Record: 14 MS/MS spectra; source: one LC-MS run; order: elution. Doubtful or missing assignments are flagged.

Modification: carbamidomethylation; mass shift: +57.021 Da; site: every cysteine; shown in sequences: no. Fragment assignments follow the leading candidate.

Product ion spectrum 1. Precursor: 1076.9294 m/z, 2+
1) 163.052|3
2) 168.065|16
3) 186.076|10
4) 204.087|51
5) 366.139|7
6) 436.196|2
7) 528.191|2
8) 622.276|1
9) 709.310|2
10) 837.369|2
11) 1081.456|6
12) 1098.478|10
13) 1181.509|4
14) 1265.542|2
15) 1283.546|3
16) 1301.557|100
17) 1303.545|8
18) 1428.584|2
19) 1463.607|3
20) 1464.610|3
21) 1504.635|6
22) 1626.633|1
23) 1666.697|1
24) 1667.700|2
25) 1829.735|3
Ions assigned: 436.20 = y3+, 622.28 = y4+, 709.31 = y5+, 837.37 = y6+, 168.07 = ox HexNAc-2H2O, 186.08 = ox HexNAc-H2O, 204.09 = ox HexNAc, 366.14 = ox HexHexNAc, 528.19 = ox Hex2HexNAc, 1098.48 = Y0+, 1301.56 = Y1+, 1504.64 = Y2+, 1666.70 = Y3+, 1667.70 = Y3+ iso1
Assignment: FN[+1054.3700]QSWTCR - 0.90

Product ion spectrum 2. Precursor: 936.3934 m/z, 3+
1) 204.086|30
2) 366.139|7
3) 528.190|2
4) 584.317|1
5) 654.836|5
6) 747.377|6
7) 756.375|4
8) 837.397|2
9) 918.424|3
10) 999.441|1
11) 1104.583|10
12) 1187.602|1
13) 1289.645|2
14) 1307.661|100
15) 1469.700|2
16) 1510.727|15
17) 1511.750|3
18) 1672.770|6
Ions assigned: 584.32 = b5+, 747.38 = b6+, 204.09 = ox HexNAc, 366.14 = ox HexHexNAc, 528.19 = ox Hex2HexNAc, 1104.58 = Y0+, 1307.66 = Y1+, 1510.73 = Y2+, 1672.77 = Y3+
Assignment: SIVFHYPN[+1702.5813]K - 0.90

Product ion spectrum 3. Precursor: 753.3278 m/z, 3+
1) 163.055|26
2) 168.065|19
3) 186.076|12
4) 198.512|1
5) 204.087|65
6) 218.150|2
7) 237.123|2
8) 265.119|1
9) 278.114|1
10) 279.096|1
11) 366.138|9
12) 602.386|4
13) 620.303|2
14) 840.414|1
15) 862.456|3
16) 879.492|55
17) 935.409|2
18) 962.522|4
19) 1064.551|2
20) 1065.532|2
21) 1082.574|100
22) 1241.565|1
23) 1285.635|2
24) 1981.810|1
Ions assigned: 602.39 = y5+, 278.11 = b2+, 620.30 = b5+, 168.07 = ox HexNAc-2H2O, 186.08 = ox HexNAc-H2O, 204.09 = ox HexNAc, 366.14 = ox HexHexNAc, 879.49 = Y0+, 1082.57 = Y1+, 1285.64 = Y2+, 237.12 = YT-CO internal, 265.12 = YT internal
Assignment: N[+1378.4757]YTQLLK - 0.90

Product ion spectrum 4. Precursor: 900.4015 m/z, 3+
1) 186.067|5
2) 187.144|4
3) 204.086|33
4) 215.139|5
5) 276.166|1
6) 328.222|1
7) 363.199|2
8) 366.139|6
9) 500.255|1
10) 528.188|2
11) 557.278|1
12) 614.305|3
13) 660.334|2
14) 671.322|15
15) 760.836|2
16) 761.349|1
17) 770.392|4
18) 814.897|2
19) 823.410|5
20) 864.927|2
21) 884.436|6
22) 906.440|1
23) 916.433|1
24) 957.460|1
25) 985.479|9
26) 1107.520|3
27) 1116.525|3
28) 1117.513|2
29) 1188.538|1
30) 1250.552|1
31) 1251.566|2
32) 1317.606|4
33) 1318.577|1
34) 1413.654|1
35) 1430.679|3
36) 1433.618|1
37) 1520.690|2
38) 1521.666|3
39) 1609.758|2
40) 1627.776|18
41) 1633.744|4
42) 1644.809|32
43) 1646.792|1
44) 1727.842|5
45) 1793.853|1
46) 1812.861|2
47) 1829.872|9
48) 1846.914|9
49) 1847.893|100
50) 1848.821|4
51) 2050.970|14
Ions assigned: 276.17 = y2+, 363.20 = y3+, 500.26 = y4+, 557.28 = y5+, 614.31 = y6+, 671.32 = y7+, 770.39 = y8+, 884.44 = y9+, 985.48 = y10+, 1116.53 = y11+, 1317.61 = y13+, 1430.68 = y14+, 215.14 = b2+, 328.22 = b3+, 660.33 = b6+, 1413.65 = y14-NH3+, 957.46 = b9-NH3+, 187.14 = a2+, 204.09 = ox HexNAc, 366.14 = ox HexHexNAc, 528.19 = ox Hex2HexNAc, 1644.81 = Y0+, 1847.89 = Y1+, 2050.97 = Y2+
Assignment: TLISN[+1054.3700]MTNVGGGHSTR - 0.90

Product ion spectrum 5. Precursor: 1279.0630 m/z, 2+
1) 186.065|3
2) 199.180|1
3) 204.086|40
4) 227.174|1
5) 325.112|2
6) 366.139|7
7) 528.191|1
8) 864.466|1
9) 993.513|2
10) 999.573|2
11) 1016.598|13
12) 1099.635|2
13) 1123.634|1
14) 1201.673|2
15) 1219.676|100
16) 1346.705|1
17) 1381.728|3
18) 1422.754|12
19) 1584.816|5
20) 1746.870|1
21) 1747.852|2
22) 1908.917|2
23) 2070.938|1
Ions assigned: none
Assignment: unidentified

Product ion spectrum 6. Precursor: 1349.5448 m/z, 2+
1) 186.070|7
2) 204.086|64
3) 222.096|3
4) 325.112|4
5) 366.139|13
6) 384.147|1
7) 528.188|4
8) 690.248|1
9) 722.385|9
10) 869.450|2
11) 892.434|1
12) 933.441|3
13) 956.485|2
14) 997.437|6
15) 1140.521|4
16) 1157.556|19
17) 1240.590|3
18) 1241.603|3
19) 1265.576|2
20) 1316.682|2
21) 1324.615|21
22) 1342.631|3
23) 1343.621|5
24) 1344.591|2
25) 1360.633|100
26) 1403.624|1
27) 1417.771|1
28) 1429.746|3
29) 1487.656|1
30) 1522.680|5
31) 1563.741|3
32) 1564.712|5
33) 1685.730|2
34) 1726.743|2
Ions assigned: 722.39 = y6+, 869.45 = y7+, 956.49 = y8+, 204.09 = ox HexNAc, 366.14 = ox HexHexNAc, 528.19 = ox Hex2HexNAc, 1157.56 = Y0+, 1360.63 = Y1+, 1563.74 = Y2+
Assignment: N[+1540.5285]SSFPSSIYR - 0.90

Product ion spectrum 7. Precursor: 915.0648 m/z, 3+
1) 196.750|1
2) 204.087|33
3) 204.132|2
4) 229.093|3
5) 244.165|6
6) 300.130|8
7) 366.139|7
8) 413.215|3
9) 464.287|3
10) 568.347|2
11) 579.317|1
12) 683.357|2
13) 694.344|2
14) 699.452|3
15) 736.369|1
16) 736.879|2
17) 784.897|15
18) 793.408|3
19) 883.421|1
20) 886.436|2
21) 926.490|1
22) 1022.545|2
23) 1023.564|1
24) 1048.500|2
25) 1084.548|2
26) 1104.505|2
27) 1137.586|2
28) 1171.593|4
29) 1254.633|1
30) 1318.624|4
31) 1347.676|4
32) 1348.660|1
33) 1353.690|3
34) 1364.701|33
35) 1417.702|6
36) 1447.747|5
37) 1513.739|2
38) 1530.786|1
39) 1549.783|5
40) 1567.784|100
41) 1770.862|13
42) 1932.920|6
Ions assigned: 204.13 = y2+, 464.29 = y4+, 579.32 = y5+, 694.34 = y6+, 793.41 = y7+, 1022.55 = y9+, 1137.59 = y10+, 1048.50 = b9+, 883.42 = b8-H2O+, 204.09 = ox HexNAc, 366.14 = ox HexHexNAc, 1364.70 = Y0+, 1567.78 = Y1+, 1770.86 = Y2+, 1932.92 = Y3+
Assignment: LN[+1378.4757]DTKVDDFLGK - 0.90

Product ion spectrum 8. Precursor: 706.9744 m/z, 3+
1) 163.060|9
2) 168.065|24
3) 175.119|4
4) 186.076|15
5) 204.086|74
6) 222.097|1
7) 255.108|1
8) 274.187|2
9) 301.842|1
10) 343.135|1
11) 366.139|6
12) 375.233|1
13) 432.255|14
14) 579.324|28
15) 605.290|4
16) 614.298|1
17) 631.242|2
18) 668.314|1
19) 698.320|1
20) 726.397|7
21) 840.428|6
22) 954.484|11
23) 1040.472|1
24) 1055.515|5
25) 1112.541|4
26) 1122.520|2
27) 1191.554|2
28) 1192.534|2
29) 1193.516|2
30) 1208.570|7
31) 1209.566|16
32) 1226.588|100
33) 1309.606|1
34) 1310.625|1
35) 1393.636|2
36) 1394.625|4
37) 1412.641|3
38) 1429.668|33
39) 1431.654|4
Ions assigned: 175.12 = y1+, 274.19 = y2+, 375.23 = y3+, 432.26 = y4+, 579.32 = y5+, 726.40 = y6+, 840.43 = y7+, 954.48 = y8+, 1055.52 = y9+, 1112.54 = y10+, 255.11 = b3-H2O+, 631.24 = b6-NH3+, 168.07 = ox HexNAc-2H2O, 186.08 = ox HexNAc-H2O, 204.09 = ox HexNAc, 366.14 = ox HexHexNAc, 1226.59 = Y0+, 1429.67 = Y1+
Assignment: N[+892.3172]GTNNFFGTVR - 0.90

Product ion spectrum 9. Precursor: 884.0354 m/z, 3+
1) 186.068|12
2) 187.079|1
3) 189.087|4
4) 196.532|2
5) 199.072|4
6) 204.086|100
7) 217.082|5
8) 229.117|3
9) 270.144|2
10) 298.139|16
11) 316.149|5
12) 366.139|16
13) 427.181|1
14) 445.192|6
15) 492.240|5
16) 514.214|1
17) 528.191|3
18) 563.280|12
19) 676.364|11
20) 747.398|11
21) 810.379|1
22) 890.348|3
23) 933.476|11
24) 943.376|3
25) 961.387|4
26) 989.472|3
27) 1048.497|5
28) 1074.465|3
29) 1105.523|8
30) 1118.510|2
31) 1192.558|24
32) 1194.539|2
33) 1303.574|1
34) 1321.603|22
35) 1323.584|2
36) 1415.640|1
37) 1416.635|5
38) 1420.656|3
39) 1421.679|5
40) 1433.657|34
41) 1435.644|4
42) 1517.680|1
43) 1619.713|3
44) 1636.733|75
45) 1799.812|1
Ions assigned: 989.47 = y9+, 1118.51 = y10+, 217.08 = b2+, 316.15 = b3+, 445.19 = b4+, 890.35 = b8+, 961.39 = b9+, 1074.47 = b10+, 199.07 = b2-H2O+, 298.14 = b3-H2O+, 427.18 = b4-H2O+, 514.21 = b5-H2O+, 943.38 = b9-H2O+, 189.09 = a2+, 204.09 = ox HexNAc, 366.14 = ox HexHexNAc, 528.19 = ox Hex2HexNAc, 1433.66 = Y0+, 1636.73 = Y1+, 229.12 = VE internal
Assignment: DTVESGDWALAN[+1216.4229]R - 0.90

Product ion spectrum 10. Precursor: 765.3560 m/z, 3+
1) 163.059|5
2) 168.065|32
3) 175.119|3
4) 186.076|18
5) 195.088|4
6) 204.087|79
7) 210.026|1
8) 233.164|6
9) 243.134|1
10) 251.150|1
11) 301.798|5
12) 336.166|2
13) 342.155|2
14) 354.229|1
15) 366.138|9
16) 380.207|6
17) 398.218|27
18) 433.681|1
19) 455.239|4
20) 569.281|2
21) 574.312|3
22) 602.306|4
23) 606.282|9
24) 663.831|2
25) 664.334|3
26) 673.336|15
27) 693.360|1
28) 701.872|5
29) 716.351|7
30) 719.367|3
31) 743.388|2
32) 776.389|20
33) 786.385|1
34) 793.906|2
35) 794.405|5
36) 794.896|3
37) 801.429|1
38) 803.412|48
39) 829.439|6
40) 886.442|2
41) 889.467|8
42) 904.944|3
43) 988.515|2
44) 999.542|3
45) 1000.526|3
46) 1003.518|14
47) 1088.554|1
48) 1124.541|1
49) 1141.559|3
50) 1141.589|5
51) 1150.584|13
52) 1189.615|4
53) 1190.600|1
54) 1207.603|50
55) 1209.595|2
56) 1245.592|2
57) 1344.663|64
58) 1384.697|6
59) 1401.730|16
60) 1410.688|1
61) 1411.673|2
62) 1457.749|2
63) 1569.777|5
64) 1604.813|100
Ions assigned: 175.12 = y1+, 1141.59 = y11+, 398.22 = b3+, 455.24 = b4+, 602.31 = b5+, 716.35 = b6+, 829.44 = b7+, 999.54 = b9+, 380.21 = b3-H2O+, 233.16 = a2+, 574.31 = a5+, 168.07 = ox HexNAc-2H2O, 186.08 = ox HexNAc-H2O, 204.09 = ox HexNAc, 366.14 = ox HexHexNAc, 1401.73 = Y0+, 1604.81 = Y1+, 195.09 = HG internal, 251.15 = IH internal, 342.16 = HGF internal
Assignment: FIHGFNLGLGGN[+892.3172]R - 0.90

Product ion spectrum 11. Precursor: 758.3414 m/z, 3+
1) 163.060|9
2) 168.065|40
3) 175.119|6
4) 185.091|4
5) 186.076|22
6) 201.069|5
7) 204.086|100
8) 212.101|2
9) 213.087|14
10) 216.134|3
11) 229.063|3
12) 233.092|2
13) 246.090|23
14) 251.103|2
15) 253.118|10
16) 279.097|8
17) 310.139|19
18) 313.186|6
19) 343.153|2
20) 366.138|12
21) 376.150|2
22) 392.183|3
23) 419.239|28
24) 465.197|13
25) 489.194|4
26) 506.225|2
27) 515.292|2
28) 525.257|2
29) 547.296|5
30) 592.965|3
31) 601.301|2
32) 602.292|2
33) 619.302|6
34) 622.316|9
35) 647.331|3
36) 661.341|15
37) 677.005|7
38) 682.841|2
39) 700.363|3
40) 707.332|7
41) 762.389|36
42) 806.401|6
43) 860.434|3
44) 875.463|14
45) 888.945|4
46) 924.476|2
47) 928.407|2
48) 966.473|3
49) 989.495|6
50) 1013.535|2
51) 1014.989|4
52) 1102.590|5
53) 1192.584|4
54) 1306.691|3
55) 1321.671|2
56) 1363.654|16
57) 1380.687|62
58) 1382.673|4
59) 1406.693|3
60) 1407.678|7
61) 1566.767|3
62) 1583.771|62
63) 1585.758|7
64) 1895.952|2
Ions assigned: 175.12 = y1+, 419.24 = y3+, 547.30 = y4+, 661.34 = y5+, 762.39 = y6+, 875.46 = y7+, 1102.59 = y9+, 279.10 = b2+, 392.18 = b3+, 506.23 = b4+, 619.30 = b5+, 489.19 = b4-NH3+, 601.30 = b5-H2O+, 251.10 = a2+, 168.07 = ox HexNAc-2H2O, 186.08 = ox HexNAc-H2O, 204.09 = ox HexNAc, 366.14 = ox HexHexNAc, 1380.69 = Y0+, 1583.77 = Y1+
Assignment: YDLN[+892.3172]LTNQPFR - 0.90

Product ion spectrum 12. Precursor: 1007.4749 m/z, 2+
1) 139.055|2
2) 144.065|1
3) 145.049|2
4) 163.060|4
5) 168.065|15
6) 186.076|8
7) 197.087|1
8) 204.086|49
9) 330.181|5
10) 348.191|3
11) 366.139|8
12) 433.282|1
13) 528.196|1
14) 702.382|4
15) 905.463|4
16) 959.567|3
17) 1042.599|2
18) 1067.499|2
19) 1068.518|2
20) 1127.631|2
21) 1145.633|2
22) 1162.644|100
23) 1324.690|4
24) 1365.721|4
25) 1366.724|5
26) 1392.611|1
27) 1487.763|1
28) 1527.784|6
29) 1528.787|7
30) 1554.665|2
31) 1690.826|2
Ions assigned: none
Assignment: unidentified

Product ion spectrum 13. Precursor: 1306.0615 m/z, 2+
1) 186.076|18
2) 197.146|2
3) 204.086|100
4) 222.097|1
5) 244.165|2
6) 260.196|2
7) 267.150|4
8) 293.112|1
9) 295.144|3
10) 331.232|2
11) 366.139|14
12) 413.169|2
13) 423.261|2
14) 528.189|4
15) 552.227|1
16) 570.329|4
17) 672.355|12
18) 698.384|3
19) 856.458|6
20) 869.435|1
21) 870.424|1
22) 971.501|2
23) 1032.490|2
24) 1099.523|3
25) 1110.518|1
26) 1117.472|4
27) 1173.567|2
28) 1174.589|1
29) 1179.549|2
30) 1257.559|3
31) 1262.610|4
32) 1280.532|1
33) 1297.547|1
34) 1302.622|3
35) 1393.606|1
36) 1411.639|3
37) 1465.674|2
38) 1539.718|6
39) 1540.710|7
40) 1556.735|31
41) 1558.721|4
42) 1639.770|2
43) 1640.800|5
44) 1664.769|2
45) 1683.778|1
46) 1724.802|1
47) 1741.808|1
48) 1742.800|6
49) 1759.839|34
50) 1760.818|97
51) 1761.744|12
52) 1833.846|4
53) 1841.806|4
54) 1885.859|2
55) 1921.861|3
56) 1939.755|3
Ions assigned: 260.20 = y2+, 423.26 = y3+, 570.33 = y4+, 698.38 = y5+, 856.46 = y7+, 1099.52 = y9+, 1262.61 = y10+, 295.14 = b2+, 1297.55 = b10+, 1117.47 = b9-NH3+, 1280.53 = b10-NH3+, 1393.61 = b11-NH3+, 267.15 = a2+, 186.08 = ox HexNAc-H2O, 204.09 = ox HexNAc, 366.14 = ox HexHexNAc, 528.19 = ox Hex2HexNAc, 1556.74 = Y0+, 1759.84 = Y1+, 293.11 = YE internal
Assignment: FFYEN[+1054.3700]GTQFYIK - 0.90

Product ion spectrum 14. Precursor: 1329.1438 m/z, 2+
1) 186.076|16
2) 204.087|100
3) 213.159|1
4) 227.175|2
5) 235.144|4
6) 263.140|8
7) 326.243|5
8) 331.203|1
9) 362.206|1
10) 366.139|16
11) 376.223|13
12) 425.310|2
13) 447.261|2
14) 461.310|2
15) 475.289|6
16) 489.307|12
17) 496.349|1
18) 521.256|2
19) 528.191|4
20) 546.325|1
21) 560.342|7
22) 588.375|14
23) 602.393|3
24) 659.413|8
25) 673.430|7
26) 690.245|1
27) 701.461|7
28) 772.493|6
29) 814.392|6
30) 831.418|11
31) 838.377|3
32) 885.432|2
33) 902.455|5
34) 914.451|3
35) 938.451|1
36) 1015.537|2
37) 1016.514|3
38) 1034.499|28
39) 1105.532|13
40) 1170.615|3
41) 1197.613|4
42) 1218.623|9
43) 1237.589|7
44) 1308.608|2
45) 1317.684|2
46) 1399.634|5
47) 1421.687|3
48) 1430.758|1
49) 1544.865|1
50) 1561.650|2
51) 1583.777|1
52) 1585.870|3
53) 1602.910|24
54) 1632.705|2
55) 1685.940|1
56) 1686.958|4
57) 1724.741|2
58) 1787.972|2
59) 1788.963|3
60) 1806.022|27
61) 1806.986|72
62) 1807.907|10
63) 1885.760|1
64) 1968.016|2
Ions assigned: none
Assignment: not identified

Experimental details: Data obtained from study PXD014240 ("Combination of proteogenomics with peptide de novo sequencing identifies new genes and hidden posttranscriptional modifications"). Biological source: Sordaria macrospora. The sample: strain: R19027 (wild type); genotype: wild type; genome: PRJNA391581; material: mycelium; time: 7 days; medium: BMM liquid medium; method: trypsin digestion, pH 8. The protease used was trypsin.